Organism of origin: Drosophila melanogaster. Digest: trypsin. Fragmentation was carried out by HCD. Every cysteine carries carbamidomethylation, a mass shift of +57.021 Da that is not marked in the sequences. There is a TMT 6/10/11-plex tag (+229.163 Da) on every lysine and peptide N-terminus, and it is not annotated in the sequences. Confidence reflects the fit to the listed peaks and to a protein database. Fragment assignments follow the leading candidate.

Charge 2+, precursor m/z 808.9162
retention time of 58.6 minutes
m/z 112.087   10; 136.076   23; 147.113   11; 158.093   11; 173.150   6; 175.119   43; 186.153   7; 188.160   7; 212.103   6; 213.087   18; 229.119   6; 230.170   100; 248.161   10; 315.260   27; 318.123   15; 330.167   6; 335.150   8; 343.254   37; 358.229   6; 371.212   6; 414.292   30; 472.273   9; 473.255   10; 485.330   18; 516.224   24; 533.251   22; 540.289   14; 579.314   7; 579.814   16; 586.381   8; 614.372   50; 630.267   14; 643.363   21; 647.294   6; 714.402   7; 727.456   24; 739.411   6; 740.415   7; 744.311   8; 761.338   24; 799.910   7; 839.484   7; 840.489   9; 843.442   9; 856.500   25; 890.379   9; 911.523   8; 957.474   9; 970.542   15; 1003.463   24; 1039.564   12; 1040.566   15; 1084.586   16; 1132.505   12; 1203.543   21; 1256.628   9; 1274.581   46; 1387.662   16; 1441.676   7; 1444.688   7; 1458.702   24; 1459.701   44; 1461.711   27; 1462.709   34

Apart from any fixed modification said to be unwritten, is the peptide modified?
No.

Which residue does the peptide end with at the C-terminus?
R = arginine.

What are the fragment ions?
112.087 (imm. R-NH3); 158.093 (y1-NH3); 175.119 (y1); 212.103 (internal NP); 230.170 (cleaved tag); 315.260 (a1); 318.123 (y2-NH3); 335.150 (y2); 343.254 (b1); 414.292 (b2); 485.330 (b3); 516.224 (y4-NH3); 533.251 (y4); 586.381 (a4); 614.372 (b4); 630.267 (y5-NH3); 647.294 (y5); 727.456 (b5); 744.311 (y6-NH3); 761.338 (y6); 799.910 (p-H2O^2); 856.500 (b6); 890.379 (y7); 970.542 (b7); 1003.463 (y8); 1084.586 (b8); 1132.505 (y9); 1203.543 (y10); 1274.581 (y11)

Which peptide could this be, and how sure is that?
LAAEIENNPTCR
P(correct): 99%
Other contenders: none

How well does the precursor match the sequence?
Since the calculated m/z is 808.9168, the error works out to -0.8 ppm.

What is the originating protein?
Ataxin-2 homolog (Atx2, Q8SWR8), residues 234 to 245.